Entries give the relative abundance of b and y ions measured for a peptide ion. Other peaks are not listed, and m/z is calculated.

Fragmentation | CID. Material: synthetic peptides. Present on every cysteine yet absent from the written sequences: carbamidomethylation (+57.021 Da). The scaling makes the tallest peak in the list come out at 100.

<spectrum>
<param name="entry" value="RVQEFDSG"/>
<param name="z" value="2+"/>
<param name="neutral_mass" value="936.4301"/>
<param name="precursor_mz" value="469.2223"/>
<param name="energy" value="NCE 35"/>
<masses>163.071 256.177 278.098 330.677 384.235 388.190 425.167 431.706 513.278 554.209 660.346 682.268 775.373</masses>
<heights>13 3 10 3 20 5 7 100 24 9 29 2 42</heights>
<assignment>"y2+" "b2+" "y3+" "b5++" "b3+" "b6++" "y4+" "b7++" "b4+" "y5+" "b5+" "y6+" "b6+"</assignment>
</spectrum>

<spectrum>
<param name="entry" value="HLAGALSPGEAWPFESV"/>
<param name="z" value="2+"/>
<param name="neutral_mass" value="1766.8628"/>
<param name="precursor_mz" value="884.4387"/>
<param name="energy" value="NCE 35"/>
<masses>334.161 374.211 450.246 563.330 578.282 595.801 644.328 650.362 717.862 764.361 782.383 804.436 825.899 835.398 933.479 1004.516 1118.515 1190.595 1205.547 1318.631 1434.716 1446.690 1563.759</masses>
<heights>1 11 2 11 64 1 2 29 2 20 25 2 15 8 10 22 30 100 10 1 3 1 1</heights>
<assignment>"y3+" "b8++" "b5+" "b6+" "y5+" "b12++" "b13++" "b7+" "b14++" "y6+" "b15++" "b9+" "b16++" "y7+" "b10+" "b11+" "y10+" "b12+" "y11+" "y12+" "b14+" "y14+" "b15+"</assignment>
</spectrum>

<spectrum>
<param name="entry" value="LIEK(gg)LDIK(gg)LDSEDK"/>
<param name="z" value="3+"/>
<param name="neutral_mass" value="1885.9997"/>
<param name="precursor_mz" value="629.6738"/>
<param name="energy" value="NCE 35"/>
<masses>227.175 262.140 356.218 391.182 413.737 470.279 474.735 478.214 531.277 588.791 593.241 598.356 645.333 647.890 705.404 706.325 711.440 748.920 766.402 813.441 826.467 830.923 870.954 887.465 939.551 948.463 1061.547 1176.574 1289.658</masses>
<heights>11 5 6 1 2 1 17 11 27 16 18 6 9 4 3 32 8 1 18 8 16 100 4 22 9 7 2 2 2</heights>
<assignment>"b2+" "y2+" "b3+" "y3+" "b6++" "b7++" "y7++" "y4+" "y8++" "y9++" "y5+" "b4+" "y10++" "b9++" "b10++" "y6+" "b5+" "b11++" "y11++" "b12++" "b6+" "y12++" "b13++" "y13++" "b7+" "y7+" "y8+" "y9+" "y10+"</assignment>
</spectrum>

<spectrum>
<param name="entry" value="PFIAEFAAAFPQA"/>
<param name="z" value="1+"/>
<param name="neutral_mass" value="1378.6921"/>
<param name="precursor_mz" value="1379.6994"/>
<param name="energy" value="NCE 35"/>
<masses>558.292 705.361 776.398 847.435 918.472 1065.540 1162.593 1290.652</masses>
<heights>4 4 7 15 46 100 2 4</heights>
<assignment>"b5+" "b6+" "b7+" "b8+" "b9+" "b10+" "b11+" "b12+"</assignment>
</spectrum>

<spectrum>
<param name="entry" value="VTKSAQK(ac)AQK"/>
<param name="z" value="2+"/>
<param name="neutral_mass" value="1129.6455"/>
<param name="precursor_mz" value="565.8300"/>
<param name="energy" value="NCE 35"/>
<masses>201.123 244.147 275.171 329.218 346.208 416.250 428.748 465.772 487.287 492.777 516.314 615.346 644.373 715.410 785.452 802.442 856.489 930.537 984.547</masses>
<heights>4 2 4 6 4 10 2 100 56 5 76 7 25 36 13 94 18 18 16</heights>
<assignment>"b2+" "b5++" "y2+" "b3+" "y3+" "b4+" "b8++" "y8++" "b5+" "b9++" "y4+" "b6+" "y5+" "y6+" "b7+" "y7+" "b8+" "y8+" "b9+"</assignment>
</spectrum>